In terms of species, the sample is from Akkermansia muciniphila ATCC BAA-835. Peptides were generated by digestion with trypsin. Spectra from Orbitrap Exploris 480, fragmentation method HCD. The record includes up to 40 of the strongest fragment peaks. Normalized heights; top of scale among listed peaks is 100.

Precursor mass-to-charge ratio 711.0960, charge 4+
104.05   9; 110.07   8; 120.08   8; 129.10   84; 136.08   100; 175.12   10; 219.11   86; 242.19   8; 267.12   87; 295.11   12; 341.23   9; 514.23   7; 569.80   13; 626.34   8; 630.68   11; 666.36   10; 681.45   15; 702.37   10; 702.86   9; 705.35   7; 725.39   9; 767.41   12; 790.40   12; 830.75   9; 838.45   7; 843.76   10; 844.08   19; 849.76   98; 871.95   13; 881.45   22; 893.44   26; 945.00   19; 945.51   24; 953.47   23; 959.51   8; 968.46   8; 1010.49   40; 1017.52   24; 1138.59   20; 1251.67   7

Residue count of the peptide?
Number of residues: 24.

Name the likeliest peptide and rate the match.
YMGGGDNIKYYAQELKENTYNLTR (confident, 99%)

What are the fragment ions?
136.08 [Imm-Y]; 849.76 [y22+++]; 267.12 [a2]; 1010.49 [y8]; 893.44 [y23+++]; 1017.52 [y16++]; 953.47 [y15++]; 881.45 [y7]; 1138.59 [y9]; 871.95 [y14++]; 569.80 [y9++]; 295.11 [b2]; 790.40 [y13++]; 767.41 [y6]; 666.36 [y5]; 175.12 [y1]; 830.75 [y21+++]; 104.05 [Imm-M]; 626.34 [y10++]; 242.19 [int(IK)]; 1251.67 [y10]

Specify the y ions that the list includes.
y1, y5, y6, y7, y8, y9, y10, y13, y14, y15, y16, y21, y22 and y23.

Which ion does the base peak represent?
The annotation at m/z 136.08 is Imm-Y, which stands for the immonium ion of tyrosine.

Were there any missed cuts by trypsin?
Missed sites: 2, after K9 and K16.

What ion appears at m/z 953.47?
m/z 953.47, ion y15++, the last 15 residues (YYAQELKENTYNLTR), charge 2+.